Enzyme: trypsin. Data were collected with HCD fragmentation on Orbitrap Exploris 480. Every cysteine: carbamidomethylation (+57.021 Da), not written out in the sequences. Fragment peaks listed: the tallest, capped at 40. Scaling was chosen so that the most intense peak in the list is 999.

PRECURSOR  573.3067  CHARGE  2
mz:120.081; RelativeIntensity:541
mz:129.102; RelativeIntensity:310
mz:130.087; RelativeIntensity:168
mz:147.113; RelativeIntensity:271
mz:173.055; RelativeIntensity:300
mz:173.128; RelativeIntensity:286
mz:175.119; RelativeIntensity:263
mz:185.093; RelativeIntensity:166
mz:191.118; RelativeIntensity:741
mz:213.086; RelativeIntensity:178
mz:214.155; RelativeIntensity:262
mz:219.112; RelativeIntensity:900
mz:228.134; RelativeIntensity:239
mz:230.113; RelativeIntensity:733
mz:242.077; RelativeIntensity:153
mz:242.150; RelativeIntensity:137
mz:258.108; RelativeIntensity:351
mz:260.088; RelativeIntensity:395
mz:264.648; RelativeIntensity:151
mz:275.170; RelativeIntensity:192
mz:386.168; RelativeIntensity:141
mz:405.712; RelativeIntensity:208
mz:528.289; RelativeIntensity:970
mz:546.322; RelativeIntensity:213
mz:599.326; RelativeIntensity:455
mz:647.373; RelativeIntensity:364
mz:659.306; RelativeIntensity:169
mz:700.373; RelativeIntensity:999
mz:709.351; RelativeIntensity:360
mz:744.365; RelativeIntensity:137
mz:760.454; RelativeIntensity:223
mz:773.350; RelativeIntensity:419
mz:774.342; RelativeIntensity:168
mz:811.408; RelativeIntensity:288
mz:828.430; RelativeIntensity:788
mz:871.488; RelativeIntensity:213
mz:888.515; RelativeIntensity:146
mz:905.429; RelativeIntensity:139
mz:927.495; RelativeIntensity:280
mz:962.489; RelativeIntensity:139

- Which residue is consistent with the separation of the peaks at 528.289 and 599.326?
  The step is 71.037; alanine (A) has residue mass 71.037 and matches it.

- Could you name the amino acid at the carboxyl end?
  Arginine, i.e. R.

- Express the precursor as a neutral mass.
  The neutral mass is 1144.599 Da, from (m/z − 1.00728) × 2.

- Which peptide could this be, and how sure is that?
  {"AFVQTAPQAGR": "99%"}

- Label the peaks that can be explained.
  y(1) 175.119; y(5) 528.289; y(5)^2+ 264.648; y(6) 599.326; y(7) 700.373; y(8) 828.430; y(9) 927.495; b(2) 219.112; y(8)-NH3 811.408; y(8)-H2O^2+ 405.712; a(2) 191.118; VQ internal 228.134; QT internal 230.113; F immonium 120.081

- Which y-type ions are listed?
  y1, y5, y6, y7, y8 and y9.